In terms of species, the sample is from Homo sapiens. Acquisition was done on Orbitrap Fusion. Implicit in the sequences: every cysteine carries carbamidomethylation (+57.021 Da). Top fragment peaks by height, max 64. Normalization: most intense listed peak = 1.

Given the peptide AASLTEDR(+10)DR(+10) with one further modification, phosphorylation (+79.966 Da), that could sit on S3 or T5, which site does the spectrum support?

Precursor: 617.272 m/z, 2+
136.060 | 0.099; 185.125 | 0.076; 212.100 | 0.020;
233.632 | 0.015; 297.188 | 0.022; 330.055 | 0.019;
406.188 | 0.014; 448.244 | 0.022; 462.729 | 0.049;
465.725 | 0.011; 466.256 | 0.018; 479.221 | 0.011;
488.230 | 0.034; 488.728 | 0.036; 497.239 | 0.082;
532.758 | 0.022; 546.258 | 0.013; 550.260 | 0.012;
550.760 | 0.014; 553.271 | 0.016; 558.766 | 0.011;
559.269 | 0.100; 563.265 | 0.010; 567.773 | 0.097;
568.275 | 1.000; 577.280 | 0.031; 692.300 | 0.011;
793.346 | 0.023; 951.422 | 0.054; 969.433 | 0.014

On the basis of y6^2 at 406.188 and y7^2 at 462.729, the site that fits is S3, not T5. The site of modification is S3; the peptide is AAS(ph)LTEDR(+10)DR(+10).

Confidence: 95%
Interpreted peaks: 185.125: y1, 212.100: b3-H3PO4, 406.188: y6^2, 448.244: y3-H2O, 462.729: y7^2, 466.256: y3, 497.239: y8-H3PO4^2, 532.758: y9-H3PO4^2, 563.265: y4-H2O, 568.275: parent-H3PO4^2, 692.300: y5-H2O, 793.346: y6-H2O, 951.422: b9-H3PO4